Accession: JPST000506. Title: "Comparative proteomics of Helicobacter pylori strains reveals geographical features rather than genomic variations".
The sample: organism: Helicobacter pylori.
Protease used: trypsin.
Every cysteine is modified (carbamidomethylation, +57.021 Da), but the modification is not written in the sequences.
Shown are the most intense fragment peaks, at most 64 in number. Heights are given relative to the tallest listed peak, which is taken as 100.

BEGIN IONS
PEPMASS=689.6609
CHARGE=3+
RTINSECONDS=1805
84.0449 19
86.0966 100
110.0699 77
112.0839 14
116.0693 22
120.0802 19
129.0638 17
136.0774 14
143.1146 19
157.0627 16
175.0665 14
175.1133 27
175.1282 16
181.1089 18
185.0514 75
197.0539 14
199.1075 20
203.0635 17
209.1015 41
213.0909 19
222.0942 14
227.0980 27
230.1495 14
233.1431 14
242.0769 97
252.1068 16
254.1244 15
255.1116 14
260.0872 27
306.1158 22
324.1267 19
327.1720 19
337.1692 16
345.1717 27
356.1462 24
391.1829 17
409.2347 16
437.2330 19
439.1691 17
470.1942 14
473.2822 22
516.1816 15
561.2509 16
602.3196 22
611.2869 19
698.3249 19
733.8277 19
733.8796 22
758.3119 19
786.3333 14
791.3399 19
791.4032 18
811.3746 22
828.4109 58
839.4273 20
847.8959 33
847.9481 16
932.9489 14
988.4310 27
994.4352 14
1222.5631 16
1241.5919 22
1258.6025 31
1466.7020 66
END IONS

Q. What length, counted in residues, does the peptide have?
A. Residue count: 18.

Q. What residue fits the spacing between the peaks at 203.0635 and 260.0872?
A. The two peaks differ by 57.0237; this matches glycine (G), residue mass 57.0215.

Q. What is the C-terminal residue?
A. R, that is, arginine.

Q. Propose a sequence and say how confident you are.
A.
- DSGILDAHNRCPEELANR [0.99]

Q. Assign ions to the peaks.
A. [(175.1133, "y1"), (473.2822, "y4"), (602.3196, "y5"), (828.4109, "y7"), (988.4310, "y8"), (1258.6025, "y10"), (698.3249, "y11^2"), (1466.7020, "y12"), (733.8277, "y12^2"), (791.3399, "y13^2"), (847.8959, "y14^2"), (932.9489, "y16^2"), (203.0635, "b2"), (260.0872, "b3"), (811.3746, "y7-NH3"), (1241.5919, "y10-NH3"), (185.0514, "b2-H2O"), (242.0769, "b3-H2O"), (1222.5631, "b11-NH3"), (611.2869, "b11-H2O^2"), (175.0665, "a2"), (181.1089, "internal AH-CO"), (199.1075, "internal PE-CO"), (209.1015, "internal AH"), (227.0980, "internal PE"), (252.1068, "internal HN"), (324.1267, "internal DAH"), (356.1462, "internal PEE"), (84.0449, "Imm-E-H2O"), (86.0966, "Imm-L/I"), (110.0699, "Imm-H"), (112.0839, "Imm-R-NH3")]

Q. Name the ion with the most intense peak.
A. The annotation at m/z 86.0966 is Imm-L/I, which stands for the immonium ion of leucine or isoleucine.

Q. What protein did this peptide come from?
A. 3-oxoacyl-[acyl-carrier-protein] synthase 2 (A0A2Z2P6C6, Helicobacter pylori), residues 87 to 104 (other genes whose proteins hold it: 18).

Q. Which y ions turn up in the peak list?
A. y1, y4, y5, y7, y8, y10, y11, y12, y13, y14 and y16.